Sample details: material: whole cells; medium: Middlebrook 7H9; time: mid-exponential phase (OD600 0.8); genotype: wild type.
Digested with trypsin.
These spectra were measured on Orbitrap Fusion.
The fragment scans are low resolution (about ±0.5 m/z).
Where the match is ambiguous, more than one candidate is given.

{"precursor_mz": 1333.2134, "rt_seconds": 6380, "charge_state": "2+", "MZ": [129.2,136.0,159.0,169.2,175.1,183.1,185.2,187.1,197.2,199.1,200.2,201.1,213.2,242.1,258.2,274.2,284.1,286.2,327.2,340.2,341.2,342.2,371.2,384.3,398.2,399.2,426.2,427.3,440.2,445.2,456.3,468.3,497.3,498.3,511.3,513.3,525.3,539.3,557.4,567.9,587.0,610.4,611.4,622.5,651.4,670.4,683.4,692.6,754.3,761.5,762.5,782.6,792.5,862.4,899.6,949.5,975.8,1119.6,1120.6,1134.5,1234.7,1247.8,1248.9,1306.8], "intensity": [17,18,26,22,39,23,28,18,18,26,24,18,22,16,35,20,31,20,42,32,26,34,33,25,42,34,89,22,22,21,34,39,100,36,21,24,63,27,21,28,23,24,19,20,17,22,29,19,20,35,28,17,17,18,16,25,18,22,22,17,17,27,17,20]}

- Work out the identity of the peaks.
  175.1 y(1)
274.2 y(2)
761.5 y(7)
862.4 y(8)
949.5 y(9)
1119.6 y(11)
1234.7 y(12)
197.2 b(2)
426.2 b(4)
525.3 b(5)
622.5 b(6)
1134.5 b(11)
1247.8 b(12)
169.2 a(2)
284.1 a(3)
497.3 a(5)
136.0 imm(Y)
427.3 b(4) isotope
1248.9 b(12) isotope

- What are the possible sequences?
  VPDNVPLEQAAILADAVSTPYGAVVR - almost certain

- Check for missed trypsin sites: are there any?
  Zero.

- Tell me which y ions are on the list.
  y1, y2, y7, y8, y9, y11 and y12.